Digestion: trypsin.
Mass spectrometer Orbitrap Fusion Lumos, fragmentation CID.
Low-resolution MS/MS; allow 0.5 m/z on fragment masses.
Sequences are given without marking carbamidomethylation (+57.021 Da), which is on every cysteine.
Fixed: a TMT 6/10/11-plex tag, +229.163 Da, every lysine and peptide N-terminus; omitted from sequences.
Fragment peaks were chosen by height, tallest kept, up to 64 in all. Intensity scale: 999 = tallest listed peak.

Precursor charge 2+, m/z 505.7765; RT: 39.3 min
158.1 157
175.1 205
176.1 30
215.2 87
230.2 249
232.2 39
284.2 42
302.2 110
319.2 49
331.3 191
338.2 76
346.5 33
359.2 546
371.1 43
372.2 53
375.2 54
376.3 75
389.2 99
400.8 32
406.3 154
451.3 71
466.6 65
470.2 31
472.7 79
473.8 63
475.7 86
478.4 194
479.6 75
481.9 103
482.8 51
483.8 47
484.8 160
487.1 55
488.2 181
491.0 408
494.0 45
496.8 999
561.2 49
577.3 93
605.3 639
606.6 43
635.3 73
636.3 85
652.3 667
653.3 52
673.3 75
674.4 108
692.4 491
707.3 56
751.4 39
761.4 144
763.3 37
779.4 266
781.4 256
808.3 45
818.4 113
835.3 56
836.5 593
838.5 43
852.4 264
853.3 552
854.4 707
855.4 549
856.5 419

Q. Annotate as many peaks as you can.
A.
175.1 y1
232.2 y2
319.2 y3
406.3 y4
652.3 y6
359.2 b1
605.3 b3
692.4 b4
779.4 b5
836.5 b6
158.1 y1-NH3
215.2 y2-NH3
302.2 y3-NH3
389.2 y4-NH3
635.3 y6-NH3
674.4 b4-H2O
761.4 b5-H2O
818.4 b6-H2O
331.3 a1
478.4 a2
577.3 a3
751.4 a5
488.2 y5-NH3 or b2-H2O
496.8 parent-H2O++
653.3 y6 isotope

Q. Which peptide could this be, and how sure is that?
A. EFVSSGR
Conf.: 0.95

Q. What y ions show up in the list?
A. y1, y2, y3, y4 and y6.